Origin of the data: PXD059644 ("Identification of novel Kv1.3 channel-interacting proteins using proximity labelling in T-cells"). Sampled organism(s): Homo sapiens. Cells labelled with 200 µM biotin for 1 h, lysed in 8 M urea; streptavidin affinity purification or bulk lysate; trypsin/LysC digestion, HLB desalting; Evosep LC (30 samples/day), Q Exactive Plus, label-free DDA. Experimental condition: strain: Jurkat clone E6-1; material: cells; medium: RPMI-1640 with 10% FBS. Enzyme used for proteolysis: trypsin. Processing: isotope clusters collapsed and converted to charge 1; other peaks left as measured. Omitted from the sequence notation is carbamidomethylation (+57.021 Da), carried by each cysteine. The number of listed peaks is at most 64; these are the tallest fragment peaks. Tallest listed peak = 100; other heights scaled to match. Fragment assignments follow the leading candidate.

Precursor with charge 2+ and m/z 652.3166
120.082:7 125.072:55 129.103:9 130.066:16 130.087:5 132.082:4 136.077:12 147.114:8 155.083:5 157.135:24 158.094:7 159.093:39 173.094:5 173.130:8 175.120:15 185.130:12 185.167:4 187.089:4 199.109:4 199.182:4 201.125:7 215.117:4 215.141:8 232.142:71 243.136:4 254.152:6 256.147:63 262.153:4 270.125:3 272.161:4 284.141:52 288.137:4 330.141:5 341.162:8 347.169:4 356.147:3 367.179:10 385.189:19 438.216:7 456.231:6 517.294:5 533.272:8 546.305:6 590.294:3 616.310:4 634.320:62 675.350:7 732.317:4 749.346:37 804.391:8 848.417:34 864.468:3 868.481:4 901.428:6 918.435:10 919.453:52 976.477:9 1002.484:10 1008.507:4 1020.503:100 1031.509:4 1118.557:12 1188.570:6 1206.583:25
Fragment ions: 175.120 (y1 +R); 232.142 (y2 +G); 347.169 (y3 +D); 533.272 (y5 +SV); 634.320 (y6 +T); 749.346 (y7 +D); 848.417 (y8 +V); 919.453 (y9 +A); 1020.503 (y10 +T); 1206.583 (y11 +W); 284.141 (b2 +PW); 385.189 (b3 +T); 456.231 (b4 +A); 158.094 (y1-NH3); 215.117 (y2-NH3); 330.141 (y3-NH3); 616.310 (y6-H2O); 732.317 (y7-NH3); 1002.484 (y10-H2O); 1188.570 (y11-H2O); 367.179 (b3-H2O); 438.216 (b4-H2O); 256.147 (a2); 155.083 (int(TA-H2O)); 173.094 (int(TA)); 254.152 (int(TAV-H2O)); 270.125 (int(WT-H2O)); 272.161 (int(TAV)); 288.137 (int(WT)); 159.093 (imm W)
Putative peptide: PWTAVDTSVDGR
Certainty: confident
Monoisotopic mass: 1302.6204 Da; Precursor error: -1.4 ppm; Intensity explained: 70%; Bonds covered: 10 of 11; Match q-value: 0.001; Residues the ladder does not order: S8-V9